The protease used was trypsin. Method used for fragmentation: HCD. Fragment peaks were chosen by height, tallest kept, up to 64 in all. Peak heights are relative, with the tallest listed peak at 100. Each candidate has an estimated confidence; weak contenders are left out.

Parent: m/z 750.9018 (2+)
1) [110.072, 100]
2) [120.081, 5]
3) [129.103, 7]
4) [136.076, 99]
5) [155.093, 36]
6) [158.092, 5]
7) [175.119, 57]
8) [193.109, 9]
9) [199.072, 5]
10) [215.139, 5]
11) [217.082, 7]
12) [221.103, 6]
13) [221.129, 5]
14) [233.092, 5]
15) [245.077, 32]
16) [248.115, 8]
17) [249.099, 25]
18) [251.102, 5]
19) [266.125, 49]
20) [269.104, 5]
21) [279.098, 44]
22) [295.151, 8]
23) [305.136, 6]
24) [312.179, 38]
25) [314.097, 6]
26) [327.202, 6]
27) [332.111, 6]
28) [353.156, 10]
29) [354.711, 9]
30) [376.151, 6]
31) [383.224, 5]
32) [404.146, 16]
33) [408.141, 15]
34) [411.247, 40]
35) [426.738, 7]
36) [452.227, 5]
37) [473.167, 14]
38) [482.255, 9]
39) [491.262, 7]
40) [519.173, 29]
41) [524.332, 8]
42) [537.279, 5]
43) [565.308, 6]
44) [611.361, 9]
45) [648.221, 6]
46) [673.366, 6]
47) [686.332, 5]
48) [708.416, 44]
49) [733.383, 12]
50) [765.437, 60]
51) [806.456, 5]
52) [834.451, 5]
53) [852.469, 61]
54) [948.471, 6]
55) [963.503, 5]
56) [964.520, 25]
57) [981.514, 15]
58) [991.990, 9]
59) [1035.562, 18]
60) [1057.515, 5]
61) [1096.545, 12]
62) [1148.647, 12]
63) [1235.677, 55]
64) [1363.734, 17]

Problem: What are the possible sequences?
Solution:
1. HQSLAGTQIINYR [0.99]

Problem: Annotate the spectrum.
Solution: 110.07 is immonium H, 136.08 is immonium Y, 158.09 is y1-NH3, 175.12 is y1, 248.12 is b2-H2O, 249.10 is b2-NH3, 266.13 is b2, 353.16 is b3, 452.23 is y3, 537.28 is b5, 565.31 is y4, 673.37 is y12-H2O(2+), 806.46 is y6, 964.52 is y8, 1035.56 is y9, 1148.65 is y10, 1235.68 is y11, 1363.73 is y12

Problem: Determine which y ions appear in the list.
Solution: y1, y3, y4, y6, y8, y9, y10, y11 and y12.

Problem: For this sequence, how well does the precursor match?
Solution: The calculated m/z equals 750.8995; accordingly, the error equals +3.0 ppm.

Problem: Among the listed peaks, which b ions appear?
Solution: b2, b3 and b5.

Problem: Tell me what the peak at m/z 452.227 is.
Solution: The ion at m/z 452.227 is y3, corresponding to the last 3 residues (NYR), charge 1+.